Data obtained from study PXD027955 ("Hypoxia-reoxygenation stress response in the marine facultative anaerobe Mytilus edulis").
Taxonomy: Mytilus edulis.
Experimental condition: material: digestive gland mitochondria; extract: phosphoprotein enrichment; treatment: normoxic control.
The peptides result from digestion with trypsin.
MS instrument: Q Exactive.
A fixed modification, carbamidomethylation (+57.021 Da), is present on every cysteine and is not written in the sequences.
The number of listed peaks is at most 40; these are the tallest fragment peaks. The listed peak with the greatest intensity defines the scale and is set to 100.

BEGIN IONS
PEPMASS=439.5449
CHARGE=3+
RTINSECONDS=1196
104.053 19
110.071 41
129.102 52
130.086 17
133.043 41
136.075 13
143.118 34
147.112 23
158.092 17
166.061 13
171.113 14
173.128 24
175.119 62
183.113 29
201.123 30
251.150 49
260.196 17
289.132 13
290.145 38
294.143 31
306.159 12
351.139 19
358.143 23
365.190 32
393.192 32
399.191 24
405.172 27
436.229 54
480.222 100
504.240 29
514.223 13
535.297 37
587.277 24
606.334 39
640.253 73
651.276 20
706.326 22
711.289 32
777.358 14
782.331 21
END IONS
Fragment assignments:
175.119: y1
306.159: y2
393.192: y3
480.222: y4
640.253: y5
711.289: y6
782.331: y7
251.150: b2
365.190: b3
436.229: b4
535.297: b5
606.334: b6
158.092: y1-NH3
289.132: y2-NH3
143.118: internal-AV-CO
171.113: internal-AV
104.053: M immonium
110.071: H immonium
133.043: C(cam) immonium
Leading candidate: IHNAVAACSSMR [99%]
Monoisotopic mass: 1315.6125 Da
Matched intensity: 59%
Cleavages seen: 10 of 11
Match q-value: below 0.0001
Order not fixed by the main ion series: I1-H2